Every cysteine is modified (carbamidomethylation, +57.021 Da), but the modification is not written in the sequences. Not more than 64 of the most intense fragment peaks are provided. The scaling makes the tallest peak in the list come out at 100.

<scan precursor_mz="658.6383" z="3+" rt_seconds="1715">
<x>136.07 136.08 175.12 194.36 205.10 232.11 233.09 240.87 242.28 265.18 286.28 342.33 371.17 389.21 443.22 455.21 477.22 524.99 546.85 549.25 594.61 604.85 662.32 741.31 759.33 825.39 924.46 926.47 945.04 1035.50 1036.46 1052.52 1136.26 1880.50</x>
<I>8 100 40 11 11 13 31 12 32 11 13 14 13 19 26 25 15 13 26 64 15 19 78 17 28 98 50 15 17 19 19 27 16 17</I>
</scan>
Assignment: DGSGNSQLYQVYLCVDR 99%
Chemical formula: C83H128N24O30S | Monoisotopic mass: 1972.8949 Da | Mass error: -0.9 ppm | Cleavages seen: 8 of 16 | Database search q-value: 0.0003 | Measured neutral mass: 1972.893 Da | Stretches of unproven order: D1-L8, V15-D16
Interpreted peaks: 136.08 = imm. Y; 175.12 = y1; 389.21 = y3; 549.25 = y4; 662.32 = y5; 741.31 = b8-H2O; 759.33 = b8; 825.39 = y6; 924.46 = y7; 1035.50 = y8-NH3; 1052.52 = y8

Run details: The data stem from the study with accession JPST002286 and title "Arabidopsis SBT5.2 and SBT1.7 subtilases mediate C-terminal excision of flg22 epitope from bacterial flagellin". Apoplastic fluid or o-chlorophenol-extracted culture medium proteins (or gel pieces) reduced with TCEP, alkylated, Lys-C/trypsin digested, C18 desalted; flagellin digests extracted without trypsin. Nano-LC C18, Q Exactive DDA, HCD top10. Recorded for this sample: organism: Arabidopsis thaliana; strain: Columbia; material: native 2D gel piece of submerged culture medium; genotype: wild type; medium: B5 liquid medium with 1% sucrose; extract: in-gel Lys-C/trypsin digest; in-gel activity: highest active spot. Peptides were produced with trypsin as the protease. MS2 spectra: HCD, acquired on Q Exactive.